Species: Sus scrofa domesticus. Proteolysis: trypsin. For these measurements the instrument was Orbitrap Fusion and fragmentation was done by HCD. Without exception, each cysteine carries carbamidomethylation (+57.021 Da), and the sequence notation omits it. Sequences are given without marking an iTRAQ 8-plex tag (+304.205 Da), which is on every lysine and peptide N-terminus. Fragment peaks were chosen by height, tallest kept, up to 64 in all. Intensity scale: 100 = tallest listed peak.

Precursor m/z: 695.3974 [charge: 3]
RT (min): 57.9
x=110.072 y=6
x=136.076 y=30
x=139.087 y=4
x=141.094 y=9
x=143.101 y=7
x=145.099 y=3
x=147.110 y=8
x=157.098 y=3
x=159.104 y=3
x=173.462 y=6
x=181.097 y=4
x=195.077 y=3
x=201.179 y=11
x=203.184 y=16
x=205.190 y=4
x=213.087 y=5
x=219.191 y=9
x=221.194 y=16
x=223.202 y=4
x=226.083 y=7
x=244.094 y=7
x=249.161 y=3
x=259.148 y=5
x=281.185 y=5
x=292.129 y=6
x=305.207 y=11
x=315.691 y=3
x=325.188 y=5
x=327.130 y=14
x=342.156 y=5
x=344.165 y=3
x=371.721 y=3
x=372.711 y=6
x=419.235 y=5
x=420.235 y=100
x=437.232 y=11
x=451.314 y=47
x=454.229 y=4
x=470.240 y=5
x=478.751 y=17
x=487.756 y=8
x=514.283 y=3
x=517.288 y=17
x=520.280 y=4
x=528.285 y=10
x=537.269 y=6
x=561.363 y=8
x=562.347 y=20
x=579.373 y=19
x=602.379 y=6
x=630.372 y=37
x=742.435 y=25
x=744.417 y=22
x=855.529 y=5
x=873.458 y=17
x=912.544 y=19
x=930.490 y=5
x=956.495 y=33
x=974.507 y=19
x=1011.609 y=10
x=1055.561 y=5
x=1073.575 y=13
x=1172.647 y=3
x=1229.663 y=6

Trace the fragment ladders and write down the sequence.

Neutral precursor mass: 2083.170 Da, from m/z 695.3974 at charge 3+.

Reading the y ions from the C-terminus, with water plus a proton (19.018) as the start:
y1 451.314: +432.296 = K(+304.21)
y2 579.373: +128.059 = Q
y3 742.435: +163.062 = Y
y4 855.529: +113.094 = L/I
y5 912.544: +57.015 = G
y6 1011.609: +99.065 = V
How far from the last y ion to MH+? 1072.57 = an unread stretch

Beginning at a proton (1.007), read the b ions from the N-terminus:
b1 420.235: +419.228 = D with the terminal +304.21
b2 517.288: +97.053 = P
b3 630.372: +113.084 = L/I
b4 744.417: +114.045 = N
b5 873.458: +129.041 = E
b6 974.507: +101.049 = T
b7 1073.575: +99.068 = V
b8 1172.647: +99.072 = V
b9 1229.663: +57.016 = G

Assigned peptide DPLNETVVGLYQK, theoretical mass 2083.177 Da. The mass differences alone cannot distinguish L from I.

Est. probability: 0.99
Peak assignments: 420.235 -> b1 | 451.314 -> y1 | 630.372 -> b3 | 956.495 -> b6-18 | 136.076 -> immonium Y | 742.435 -> y3 | 744.417 -> b4 | 562.347 -> y2-17 | 974.507 -> b6 | 912.544 -> y5 | 579.373 -> y2 | 517.288 -> b2 | 873.458 -> b5 | 1073.575 -> b7 | 1011.609 -> y6 | 561.363 -> y2-18 | 226.083 -> int. NE-18 | 244.094 -> int. NE | 1229.663 -> b9 | 602.379 -> a3 | 292.129 -> int. YQ | 325.188 -> int. PLN | 1055.561 -> b7-18 | 855.529 -> y4 | 454.229 -> int. PLNE | 157.098 -> int. VG | 1172.647 -> b8 | 371.721 -> y3(2+)